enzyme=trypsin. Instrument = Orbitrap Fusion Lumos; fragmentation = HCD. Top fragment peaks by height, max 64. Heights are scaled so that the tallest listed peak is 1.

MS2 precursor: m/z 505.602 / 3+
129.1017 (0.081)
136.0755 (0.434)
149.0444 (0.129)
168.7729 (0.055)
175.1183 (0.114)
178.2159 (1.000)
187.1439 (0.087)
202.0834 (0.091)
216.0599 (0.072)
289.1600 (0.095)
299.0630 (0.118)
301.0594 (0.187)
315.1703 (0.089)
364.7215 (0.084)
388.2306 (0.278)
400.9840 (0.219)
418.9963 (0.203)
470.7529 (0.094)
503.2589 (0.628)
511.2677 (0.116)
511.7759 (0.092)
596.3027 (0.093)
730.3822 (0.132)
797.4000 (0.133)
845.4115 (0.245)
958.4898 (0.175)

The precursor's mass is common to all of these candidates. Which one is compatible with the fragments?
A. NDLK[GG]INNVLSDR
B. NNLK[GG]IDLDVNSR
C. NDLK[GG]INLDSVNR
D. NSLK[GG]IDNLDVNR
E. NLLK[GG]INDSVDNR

D, peptide NSLK[GG]IDNLDVNR. Matched b and y ions by option: 1 for A, 1 for B, 3 for C, 9 for D and 3 for E.

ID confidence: secure, 99%
Marked peaks: 175.12 y(1), 289.16 y(2), 388.23 y(3), 503.26 y(4), 730.38 y(6), 845.41 y(7), 958.49 y(8), 202.08 b(2), 315.17 b(3), 470.75 y(8)-H2O++